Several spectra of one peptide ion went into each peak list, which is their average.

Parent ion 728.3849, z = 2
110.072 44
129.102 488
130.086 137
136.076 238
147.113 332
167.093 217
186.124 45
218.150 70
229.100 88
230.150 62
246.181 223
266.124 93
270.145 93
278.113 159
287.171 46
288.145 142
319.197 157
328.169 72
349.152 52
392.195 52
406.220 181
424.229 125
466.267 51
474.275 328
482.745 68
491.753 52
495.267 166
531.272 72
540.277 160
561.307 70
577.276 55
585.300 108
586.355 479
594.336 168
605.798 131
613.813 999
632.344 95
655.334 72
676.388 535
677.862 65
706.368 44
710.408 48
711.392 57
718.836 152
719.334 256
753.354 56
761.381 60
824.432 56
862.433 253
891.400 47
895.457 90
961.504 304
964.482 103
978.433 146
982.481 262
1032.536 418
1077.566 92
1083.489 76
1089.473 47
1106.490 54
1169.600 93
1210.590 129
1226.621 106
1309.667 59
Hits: {"TKH[+57.0215]AVTEASPMVK": "75%", "TK[+57.0215]HAVTEASPMVK": "20%"}
These differ only in where the modification sits.
Taxon: Escherichia coli
Assignments (first sequence): 147.11 (y1), 246.18 (y2), 474.28 (y4), 561.31 (y5), 632.34 (y6), 761.38 (y7), 862.43 (y8), 961.50 (y9), 1032.54 (y10), 1226.62 (y11), 613.81 (y11^2+), 677.86 (y12^2+), 230.15 (b2), 424.23 (b3), 495.27 (b4), 594.34 (b5), 824.43 (b7), 895.46 (b8), 491.75 (b9^2+), 540.28 (b10^2+), 1210.59 (b11), 605.80 (b11^2+), 1309.67 (b12), 655.33 (b12^2+), 129.10 (y1-H2O), 130.09 (y1-NH3), 406.22 (b3-H2O), 964.48 (b9-H2O), 482.75 (b9-H2O^2+), 531.27 (b10-H2O^2+), 229.10 (int PM), 266.12 (int H[+57.0215]A), 328.17 (int PMV), 110.07 (immonium H)

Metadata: The sample was taken from Escherichia coli. The technique used to fragment the peptides was HCD.